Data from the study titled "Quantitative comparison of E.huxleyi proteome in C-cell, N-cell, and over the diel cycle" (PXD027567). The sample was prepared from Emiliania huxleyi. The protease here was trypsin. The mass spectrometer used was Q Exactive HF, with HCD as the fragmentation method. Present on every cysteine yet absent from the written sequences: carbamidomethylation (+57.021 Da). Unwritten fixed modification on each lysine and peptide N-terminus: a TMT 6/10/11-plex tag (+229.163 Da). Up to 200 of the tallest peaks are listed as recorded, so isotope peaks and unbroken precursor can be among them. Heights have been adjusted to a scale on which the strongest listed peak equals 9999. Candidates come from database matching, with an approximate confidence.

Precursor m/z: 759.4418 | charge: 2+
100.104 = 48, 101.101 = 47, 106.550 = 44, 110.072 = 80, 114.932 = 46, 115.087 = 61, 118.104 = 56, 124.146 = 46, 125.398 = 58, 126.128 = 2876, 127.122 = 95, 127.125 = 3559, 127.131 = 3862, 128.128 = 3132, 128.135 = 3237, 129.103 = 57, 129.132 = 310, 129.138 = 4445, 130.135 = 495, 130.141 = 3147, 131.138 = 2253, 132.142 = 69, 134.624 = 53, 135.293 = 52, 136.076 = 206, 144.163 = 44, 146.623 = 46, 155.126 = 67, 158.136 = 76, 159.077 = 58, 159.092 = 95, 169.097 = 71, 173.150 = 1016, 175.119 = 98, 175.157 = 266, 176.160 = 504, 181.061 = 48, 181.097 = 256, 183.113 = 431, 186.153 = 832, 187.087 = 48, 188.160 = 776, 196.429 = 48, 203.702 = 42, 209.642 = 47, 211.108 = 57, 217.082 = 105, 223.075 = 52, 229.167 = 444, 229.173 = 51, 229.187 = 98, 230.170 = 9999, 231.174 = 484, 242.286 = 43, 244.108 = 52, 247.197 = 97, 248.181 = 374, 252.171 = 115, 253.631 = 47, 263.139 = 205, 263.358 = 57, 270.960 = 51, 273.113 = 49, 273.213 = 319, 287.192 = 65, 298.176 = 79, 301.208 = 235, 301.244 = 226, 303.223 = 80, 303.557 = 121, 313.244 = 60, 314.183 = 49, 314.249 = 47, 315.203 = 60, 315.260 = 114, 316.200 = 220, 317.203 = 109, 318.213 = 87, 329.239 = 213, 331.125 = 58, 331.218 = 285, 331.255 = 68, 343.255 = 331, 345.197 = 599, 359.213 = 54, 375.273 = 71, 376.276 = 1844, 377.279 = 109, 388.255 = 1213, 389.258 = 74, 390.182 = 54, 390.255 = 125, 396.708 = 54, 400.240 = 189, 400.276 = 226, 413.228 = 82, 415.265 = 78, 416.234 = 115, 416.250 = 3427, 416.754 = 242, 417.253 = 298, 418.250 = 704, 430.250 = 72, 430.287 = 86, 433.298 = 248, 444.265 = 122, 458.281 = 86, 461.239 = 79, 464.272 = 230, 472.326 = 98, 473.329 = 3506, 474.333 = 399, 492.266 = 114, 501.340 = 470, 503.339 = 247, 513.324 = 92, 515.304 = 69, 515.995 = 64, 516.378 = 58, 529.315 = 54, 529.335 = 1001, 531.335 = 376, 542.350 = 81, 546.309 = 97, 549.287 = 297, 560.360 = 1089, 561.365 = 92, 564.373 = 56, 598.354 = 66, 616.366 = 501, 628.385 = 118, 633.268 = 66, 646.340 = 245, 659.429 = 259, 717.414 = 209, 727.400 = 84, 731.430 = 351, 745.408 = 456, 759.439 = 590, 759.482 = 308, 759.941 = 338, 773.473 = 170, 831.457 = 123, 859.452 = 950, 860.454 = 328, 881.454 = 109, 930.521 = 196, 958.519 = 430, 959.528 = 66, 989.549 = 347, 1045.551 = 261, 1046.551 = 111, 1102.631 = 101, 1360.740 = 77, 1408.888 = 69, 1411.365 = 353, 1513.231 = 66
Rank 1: WISENVSPK
Conf.: confident
Lower-ranked matches: none in contention
PTMs: only the fixed ones | Matched intensity: 77% | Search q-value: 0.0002 | Protein's organism: Emiliania huxleyi | Precursor neutral mass: 1516.869 Da | Order taken from the database: none
Peaks accounted for:
- 230.170: cleaved tag
- 129.138: reporter
- 127.131: reporter
- 127.125: reporter
- 473.329: y2
- 416.250: b1
- 128.135: reporter
- 130.141: reporter
- 128.128: reporter
- 126.128: reporter
- 131.138: reporter
- 376.276: y1
- 388.255: a1
- 560.360: y3
- 529.335: b2
- 859.452: b5
- 759.439: prec++
- 616.366: b3
- 130.135: reporter
- 231.174: cleaved tag isotope
- 501.340: a2
- 745.408: b4
- 958.519: b6
- 474.333: y2 isotope
- 989.549: y7
- 759.941: prec++ isotope
- 860.454: b5 isotope
- 129.132: reporter
- 417.253: b1 isotope
- 1045.551: b7
- 659.429: y4
- 717.414: a4
- 930.521: a6
- 773.473: y5
- 831.457: a5
- 1046.551: b7 isotope
- 377.279: y1 isotope
- 217.082: int SE
- 1102.631: y8
- 159.092: imm(W)
- 127.122: reporter
- 561.365: y3 isotope
- 727.400: b4-H2O
- 542.350: y3-H2O
- 389.258: a1 isotope
- 132.142: reporter isotope
- 598.354: b3-H2O
- 959.528: b6 isotope
- 331.125: int SEN